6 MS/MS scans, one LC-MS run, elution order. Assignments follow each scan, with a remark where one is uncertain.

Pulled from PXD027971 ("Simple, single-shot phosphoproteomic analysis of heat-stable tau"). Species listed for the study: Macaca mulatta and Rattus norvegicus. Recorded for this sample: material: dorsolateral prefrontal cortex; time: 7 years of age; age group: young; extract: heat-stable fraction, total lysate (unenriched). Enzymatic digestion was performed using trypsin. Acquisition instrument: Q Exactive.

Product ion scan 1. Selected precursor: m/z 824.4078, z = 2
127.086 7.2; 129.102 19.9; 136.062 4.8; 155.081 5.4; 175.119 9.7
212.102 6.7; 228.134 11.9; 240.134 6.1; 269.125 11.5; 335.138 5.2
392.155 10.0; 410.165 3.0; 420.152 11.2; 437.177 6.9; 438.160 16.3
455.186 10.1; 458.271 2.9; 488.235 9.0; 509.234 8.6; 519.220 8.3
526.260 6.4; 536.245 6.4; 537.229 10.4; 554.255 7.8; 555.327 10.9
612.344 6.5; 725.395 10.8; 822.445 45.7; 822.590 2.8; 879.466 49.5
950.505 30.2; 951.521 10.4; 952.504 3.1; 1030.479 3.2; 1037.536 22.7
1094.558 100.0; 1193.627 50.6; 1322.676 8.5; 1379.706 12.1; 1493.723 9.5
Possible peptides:
  GPNGEVGSAGPP(ox)GPP(ox)GLR (prob. 75%)
Observed mass: 1646.801 Da
Fragment ions:
127.09  a2
155.08  b2
175.12  y1
212.10  int PN
269.13  b3
437.18  b5-H2O
438.16  b5-NH3
455.19  b5
458.27  y4
526.26  a6
536.25  b6-H2O
537.23  b6-NH3
554.26  b6
555.33  y5
612.34  y6
725.40  y7
822.45  y8
879.47  y9
950.51  y10
1037.54  y11
1094.56  y12
1193.63  y13
1322.68  y14
1493.72  y16

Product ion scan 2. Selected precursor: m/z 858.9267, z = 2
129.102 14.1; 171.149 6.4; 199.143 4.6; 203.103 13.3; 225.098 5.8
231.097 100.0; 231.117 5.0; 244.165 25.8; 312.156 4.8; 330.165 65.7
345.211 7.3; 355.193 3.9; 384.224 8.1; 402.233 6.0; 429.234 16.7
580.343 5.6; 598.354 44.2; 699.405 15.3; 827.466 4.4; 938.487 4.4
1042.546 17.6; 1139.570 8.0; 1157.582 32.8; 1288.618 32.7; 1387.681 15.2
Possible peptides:
  TEVVMN(deam)SQQTPVGTPK (prob. 98%)
Monoisotopic mass: 1715.8400 Da; Share of listed intensity explained: 98%; Observed mass: 1715.839 Da; Order not fixed by the main ion series: T1-E2, S7-Q8, P11-V12, P15-K16
Fragment ions:
129.10  y1-H2O
171.15  int VV-CO
199.14  int VV
203.10  a2
231.10  b2
231.12  int VM
244.17  y2
312.16  b3-H2O
330.17  b3
345.21  y3
384.22  y4-H2O
402.23  y4
429.23  b4
580.34  y6-H2O
598.35  y6
699.41  y7
827.47  y8
938.49  y9-NH3
1042.55  y10
1139.57  y11-H2O
1157.58  y11
1288.62  y12
1387.68  y13

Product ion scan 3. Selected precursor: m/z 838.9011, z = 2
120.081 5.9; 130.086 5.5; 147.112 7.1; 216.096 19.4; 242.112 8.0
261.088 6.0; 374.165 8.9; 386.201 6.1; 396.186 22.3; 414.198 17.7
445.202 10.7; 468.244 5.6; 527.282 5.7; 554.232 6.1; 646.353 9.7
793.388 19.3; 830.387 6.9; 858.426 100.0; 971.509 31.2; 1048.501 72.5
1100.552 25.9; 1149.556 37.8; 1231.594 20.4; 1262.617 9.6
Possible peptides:
  ASTNAMELPDTNGAGVK isolated at M+1 (prob. 90%)
Monoisotopic mass: 1674.7883 Da; Share of listed intensity explained: 54%; Protein: Leucine zipper protein 1 (LUZP1, A0A1D5Q724); Position in protein: 723-739; Observed mass: 1675.788 Da (M+1 peak); Order not fixed by the main ion series: A1-N4, P9-D10, T11-V16
Fragment ions:
130.09  y1-NH3
147.11  y1
216.10  int TN
242.11  b3-H2O
261.09  int ME
374.17  b4
445.20  b5
646.35  y7
858.43  y9
971.51  y10
1100.55  y11
1231.59  y12

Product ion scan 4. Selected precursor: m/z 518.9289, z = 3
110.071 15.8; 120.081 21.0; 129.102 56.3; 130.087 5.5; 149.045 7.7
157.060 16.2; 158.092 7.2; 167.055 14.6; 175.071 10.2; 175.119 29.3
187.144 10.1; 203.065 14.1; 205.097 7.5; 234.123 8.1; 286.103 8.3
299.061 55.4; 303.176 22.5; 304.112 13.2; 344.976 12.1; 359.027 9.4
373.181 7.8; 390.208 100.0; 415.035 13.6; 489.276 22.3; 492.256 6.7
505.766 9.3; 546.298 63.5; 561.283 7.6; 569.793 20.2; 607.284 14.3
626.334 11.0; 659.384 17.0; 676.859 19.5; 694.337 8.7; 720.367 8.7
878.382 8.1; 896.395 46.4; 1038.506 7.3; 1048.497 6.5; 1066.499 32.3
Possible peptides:
  SDTLQITDLGVSGAR with a sodium ion in place of a proton (+21.982 Da); the site is not settled (prob. 90%)
Observed mass: 1553.765 Da
Fragment ions:
158.09  y1-NH3
175.07  a2
175.12  y1
203.07  b2
286.10  b3-H2O
303.18  y3
304.11  b3
373.18  y4-NH3
390.21  y4
489.28  y5
505.77  y10 2+
546.30  y6
561.28  y11-NH3 2+
569.79  y11 2+
626.33  y12 2+
659.38  y7
676.86  y13 2+
878.38  b8-H2O
896.40  b8
1038.51  a10
1048.50  b10-H2O
1066.50  b10

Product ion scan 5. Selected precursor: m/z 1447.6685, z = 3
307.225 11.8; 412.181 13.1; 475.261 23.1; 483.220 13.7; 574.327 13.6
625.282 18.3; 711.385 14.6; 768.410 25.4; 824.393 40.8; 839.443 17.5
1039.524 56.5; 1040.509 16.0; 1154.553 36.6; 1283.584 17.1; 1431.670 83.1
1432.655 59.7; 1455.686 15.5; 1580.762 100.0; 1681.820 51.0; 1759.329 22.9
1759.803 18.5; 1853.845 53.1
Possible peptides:
  APGEQAAAQPHMEIPEGTTAEEAGIGDTPSLEDEAAGHVTQAR isolated at M+1 (prob. 90%)
Monoisotopic mass: 4338.9935 Da; Share of listed intensity explained: 82%; Observed mass: 4339.984 Da (M+1 peak); Order not fixed by the main ion series: A1-Q5, A8-Q9, P10-I14, P15-I25, G26-D27, P29-L31, E34-A35, T40-R43
Fragment ions:
412.18  int PGEQ
475.26  y4
483.22  b5
574.33  y5
625.28  b7
711.39  y6
768.41  y7
824.39  b9
839.44  y8
1039.52  y10
1040.51  b11-H2O
1154.55  y11
1283.58  y12
1431.67  b14
1580.76  y15
1681.82  y16
1853.85  y18

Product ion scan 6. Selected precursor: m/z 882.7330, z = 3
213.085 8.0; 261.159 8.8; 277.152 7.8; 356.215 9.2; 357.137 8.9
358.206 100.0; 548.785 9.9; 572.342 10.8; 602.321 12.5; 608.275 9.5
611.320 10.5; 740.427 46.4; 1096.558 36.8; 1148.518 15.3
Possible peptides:
  DSYSGDALYDLYADPDGSPATLPGGK isolated at M+1 (prob. 60%)
Observed mass: 2645.177 Da (M+1 peak)
Fragment ions:
213.09  int DP
261.16  y3
277.15  int LY
357.14  int PDGS
358.21  y4
548.79  y12 2+
572.34  y6
740.43  y8
1096.56  y12